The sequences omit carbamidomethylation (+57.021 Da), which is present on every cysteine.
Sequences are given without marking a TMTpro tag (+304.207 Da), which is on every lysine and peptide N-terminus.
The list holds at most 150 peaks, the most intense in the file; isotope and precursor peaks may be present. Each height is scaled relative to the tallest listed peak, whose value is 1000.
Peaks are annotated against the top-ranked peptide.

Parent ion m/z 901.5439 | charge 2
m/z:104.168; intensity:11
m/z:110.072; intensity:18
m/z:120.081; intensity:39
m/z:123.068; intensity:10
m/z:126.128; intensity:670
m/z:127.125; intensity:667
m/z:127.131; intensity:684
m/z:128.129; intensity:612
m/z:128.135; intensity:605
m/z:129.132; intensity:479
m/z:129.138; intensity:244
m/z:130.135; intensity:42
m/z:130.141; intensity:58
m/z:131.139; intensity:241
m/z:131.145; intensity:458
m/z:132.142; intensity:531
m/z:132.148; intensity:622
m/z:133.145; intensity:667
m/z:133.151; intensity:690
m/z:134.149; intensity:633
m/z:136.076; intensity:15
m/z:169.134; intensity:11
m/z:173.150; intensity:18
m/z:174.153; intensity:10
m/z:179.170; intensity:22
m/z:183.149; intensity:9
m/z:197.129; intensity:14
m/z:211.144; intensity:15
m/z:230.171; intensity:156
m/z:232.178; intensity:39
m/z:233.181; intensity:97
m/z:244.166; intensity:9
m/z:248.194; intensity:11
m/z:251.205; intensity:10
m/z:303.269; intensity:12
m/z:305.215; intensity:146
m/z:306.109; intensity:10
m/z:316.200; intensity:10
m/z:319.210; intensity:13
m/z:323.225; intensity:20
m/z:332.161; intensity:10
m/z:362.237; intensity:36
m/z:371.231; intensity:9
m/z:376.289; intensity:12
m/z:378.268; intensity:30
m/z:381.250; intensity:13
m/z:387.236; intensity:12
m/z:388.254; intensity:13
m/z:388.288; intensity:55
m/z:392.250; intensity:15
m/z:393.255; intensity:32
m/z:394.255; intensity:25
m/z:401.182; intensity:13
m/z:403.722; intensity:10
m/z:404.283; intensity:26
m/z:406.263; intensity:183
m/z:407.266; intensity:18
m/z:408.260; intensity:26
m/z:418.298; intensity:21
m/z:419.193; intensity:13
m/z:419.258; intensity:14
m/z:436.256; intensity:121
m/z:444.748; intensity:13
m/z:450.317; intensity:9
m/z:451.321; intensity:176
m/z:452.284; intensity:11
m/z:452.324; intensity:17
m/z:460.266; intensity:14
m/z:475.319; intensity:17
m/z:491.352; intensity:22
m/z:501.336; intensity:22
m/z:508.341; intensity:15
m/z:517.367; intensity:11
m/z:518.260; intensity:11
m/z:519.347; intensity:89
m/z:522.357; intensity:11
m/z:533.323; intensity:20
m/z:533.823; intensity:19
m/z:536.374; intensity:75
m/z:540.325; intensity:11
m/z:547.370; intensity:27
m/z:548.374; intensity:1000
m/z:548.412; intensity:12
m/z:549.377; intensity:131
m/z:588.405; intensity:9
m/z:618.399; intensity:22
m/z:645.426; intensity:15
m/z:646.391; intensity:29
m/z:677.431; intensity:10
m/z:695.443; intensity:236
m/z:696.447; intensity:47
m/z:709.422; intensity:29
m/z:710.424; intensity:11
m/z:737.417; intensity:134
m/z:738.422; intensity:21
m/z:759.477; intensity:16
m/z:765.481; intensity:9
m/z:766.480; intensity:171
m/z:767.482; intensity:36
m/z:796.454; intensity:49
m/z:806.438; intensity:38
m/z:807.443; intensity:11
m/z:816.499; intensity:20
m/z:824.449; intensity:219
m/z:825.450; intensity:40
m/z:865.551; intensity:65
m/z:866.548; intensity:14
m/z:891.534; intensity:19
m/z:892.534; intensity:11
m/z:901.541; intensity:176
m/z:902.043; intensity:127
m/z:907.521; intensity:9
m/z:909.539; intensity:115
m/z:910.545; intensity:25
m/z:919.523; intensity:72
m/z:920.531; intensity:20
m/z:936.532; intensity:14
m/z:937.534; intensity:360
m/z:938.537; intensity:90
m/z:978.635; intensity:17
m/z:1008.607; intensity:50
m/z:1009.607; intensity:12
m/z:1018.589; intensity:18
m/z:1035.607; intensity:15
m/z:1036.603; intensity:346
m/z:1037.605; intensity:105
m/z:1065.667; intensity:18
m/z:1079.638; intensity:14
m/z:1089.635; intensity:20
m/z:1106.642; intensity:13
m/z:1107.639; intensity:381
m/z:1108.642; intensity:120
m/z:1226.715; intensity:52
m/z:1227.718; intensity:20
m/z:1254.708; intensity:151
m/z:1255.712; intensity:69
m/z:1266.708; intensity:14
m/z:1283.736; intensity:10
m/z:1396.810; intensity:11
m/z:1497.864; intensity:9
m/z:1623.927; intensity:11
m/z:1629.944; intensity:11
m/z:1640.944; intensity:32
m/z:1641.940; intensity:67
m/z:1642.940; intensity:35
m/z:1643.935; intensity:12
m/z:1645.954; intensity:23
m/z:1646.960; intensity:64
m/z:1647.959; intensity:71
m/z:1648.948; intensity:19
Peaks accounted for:
- y1 +K, 451.32
- y2 +P, 548.37
- y3 +F, 695.44
- y4 +A, 766.48
- y5 +V, 865.55
- y6 +L, 978.64
- y7 +S, 1065.67
- y8 +W(diox), 1283.74
- y9 +L, 1396.81
- b1 +T, 406.26
- b2 +L, 519.35
- b3 +W(diox), 737.42
- b4 +S, 824.45
- b5 +L, 937.53
- b6 +V, 1036.60
- b7 +A, 1107.64
- b8 +F, 1254.71
- y3-H2O, 677.43
- y8-NH3, 1266.71
- b2-H2O, 501.34
- b4-H2O, 806.44
- b5-H2O, 919.52
- b6-H2O, 1018.59
- b7-H2O, 1089.64
- a1, 378.27
- a2, 491.35
- a3, 709.42
- a4, 796.45
- a5, 909.54
- a6, 1008.61
- a7, 1079.64
- a8, 1226.72
- precursor 2+, 901.54
- int W(diox)S, 306.11
- int LW(diox), 332.16
- int SLVA, 371.23
- int LW(diox)S-H2O, 401.18
- int LW(diox)S, 419.19
- int W(diox)SLV, 518.26
- F immonium, 120.08
- intact tag, 305.22
- tag reporter, 126.13
- tag reporter, 127.13
- tag reporter, 127.13
- tag reporter, 128.13
- tag reporter, 128.14
- tag reporter, 129.13
- tag reporter, 129.14
- tag reporter, 130.14
- tag reporter, 130.14
- tag reporter, 131.14
- tag reporter, 131.15
- tag reporter, 132.14
- tag reporter, 132.15
- tag reporter, 133.15
- tag reporter, 133.15
- tag reporter, 134.15
- b1 isotope, 407.27
- y1 isotope, 452.32
- y2 isotope, 549.38
- y3 isotope, 696.45
- a3 isotope, 710.42
- b3 isotope, 738.42
- y4 isotope, 767.48
- b4-H2O isotope, 807.44
- b4 isotope, 825.45
- y5 isotope, 866.55
- precursor 2+ isotope, 902.04
- a5 isotope, 910.55
- b5-H2O isotope, 920.53
- b5 isotope, 938.54
- a6 isotope, 1009.61
- b6 isotope, 1037.61
- b7 isotope, 1108.64
- a8 isotope, 1227.72
- b8 isotope, 1255.71
First choice: TLW(diox)SLVAFPK - fairly confident
Mods: dioxidation on W3
Monoisotopic mass: 1801.0635 Da
Error: +5.4 ppm
Share of listed intensity explained: 88%
Bond coverage: 9 of 9
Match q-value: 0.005
Species: Homo sapiens
Order not fixed by the main ion series: none

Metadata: The sample material stems from Homo sapiens. The enzyme used for digestion was trypsin. Tandem mass spectra were obtained on Q Exactive HF by means of HCD fragmentation.